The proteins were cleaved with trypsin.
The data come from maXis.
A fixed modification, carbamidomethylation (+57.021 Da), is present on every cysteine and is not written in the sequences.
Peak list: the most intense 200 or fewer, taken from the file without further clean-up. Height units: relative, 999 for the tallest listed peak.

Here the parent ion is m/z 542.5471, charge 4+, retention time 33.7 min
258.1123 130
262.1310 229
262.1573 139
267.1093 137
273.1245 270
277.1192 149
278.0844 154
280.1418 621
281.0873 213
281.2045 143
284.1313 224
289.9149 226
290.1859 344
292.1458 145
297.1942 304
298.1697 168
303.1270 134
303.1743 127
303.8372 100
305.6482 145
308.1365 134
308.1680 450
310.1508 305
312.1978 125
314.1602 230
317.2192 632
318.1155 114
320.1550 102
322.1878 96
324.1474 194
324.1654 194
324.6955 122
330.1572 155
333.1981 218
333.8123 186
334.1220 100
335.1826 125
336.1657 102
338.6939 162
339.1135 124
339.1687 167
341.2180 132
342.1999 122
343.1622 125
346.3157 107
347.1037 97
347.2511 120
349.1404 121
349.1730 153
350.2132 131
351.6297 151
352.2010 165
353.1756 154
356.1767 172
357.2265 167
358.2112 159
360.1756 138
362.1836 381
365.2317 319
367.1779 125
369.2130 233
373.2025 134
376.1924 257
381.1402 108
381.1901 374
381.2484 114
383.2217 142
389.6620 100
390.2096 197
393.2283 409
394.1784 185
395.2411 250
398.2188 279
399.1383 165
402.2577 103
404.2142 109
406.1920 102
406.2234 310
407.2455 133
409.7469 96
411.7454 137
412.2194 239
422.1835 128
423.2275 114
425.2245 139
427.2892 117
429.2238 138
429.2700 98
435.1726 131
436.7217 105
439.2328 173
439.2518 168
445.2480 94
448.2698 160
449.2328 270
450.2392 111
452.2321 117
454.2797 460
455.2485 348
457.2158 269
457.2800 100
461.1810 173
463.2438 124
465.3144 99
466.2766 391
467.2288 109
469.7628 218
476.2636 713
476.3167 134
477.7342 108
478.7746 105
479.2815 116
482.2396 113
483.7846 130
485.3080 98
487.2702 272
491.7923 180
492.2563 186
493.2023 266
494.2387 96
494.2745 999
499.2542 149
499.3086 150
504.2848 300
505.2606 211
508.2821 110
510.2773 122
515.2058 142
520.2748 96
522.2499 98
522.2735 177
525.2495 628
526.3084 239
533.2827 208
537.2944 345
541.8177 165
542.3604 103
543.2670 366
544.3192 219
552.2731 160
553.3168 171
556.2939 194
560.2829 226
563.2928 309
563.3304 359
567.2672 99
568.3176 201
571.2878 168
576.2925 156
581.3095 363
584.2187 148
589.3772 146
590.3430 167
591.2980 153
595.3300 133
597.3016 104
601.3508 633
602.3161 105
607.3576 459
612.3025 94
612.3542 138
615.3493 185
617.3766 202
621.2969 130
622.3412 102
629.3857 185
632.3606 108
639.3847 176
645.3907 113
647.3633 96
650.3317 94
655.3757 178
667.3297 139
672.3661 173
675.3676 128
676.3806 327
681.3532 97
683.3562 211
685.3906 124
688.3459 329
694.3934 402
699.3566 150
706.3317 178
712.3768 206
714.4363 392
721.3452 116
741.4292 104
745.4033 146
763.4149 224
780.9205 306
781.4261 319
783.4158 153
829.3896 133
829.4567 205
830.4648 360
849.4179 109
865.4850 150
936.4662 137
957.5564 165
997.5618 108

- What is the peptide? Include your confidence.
  LAAHTLSSSSSPAKDLFHAVK
Match confidence: 99%

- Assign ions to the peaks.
  y3 = 317.2192, y4 = 454.2797, y5 = 601.3508, y6 = 714.4363, y7 = 829.4567, y8 = 957.5564, y8(2+) = 479.2815, y10(2+) = 563.3304, y15(2+) = 780.9205, b4 = 393.2283, b5 = 494.2745, b6 = 607.3576, b7 = 694.3934, y7-H2O(2+) = 406.2234, b5-H2O = 476.2636, b7-H2O = 676.3806, b7-H2O(2+) = 338.6939, b8-H2O = 763.4149, a4 = 365.2317, a5 = 466.2766, int AAH = 280.1418, int PAK = 297.1942, int AHT = 310.1508, int SSPA = 343.1622, int HTL = 352.2010, int FHA = 356.1767, int AAHT = 381.1901, int LFH = 398.2188, int PAKD = 412.2194, int HTLS = 439.2328, int KDLF = 504.2848, y15(2+)+i = 781.4261

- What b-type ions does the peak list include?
  b4, b5, b6 and b7.

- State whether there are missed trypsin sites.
  1: after K14.

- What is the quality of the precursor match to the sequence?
  Theoretical m/z 542.5431; mass error +7.4 ppm.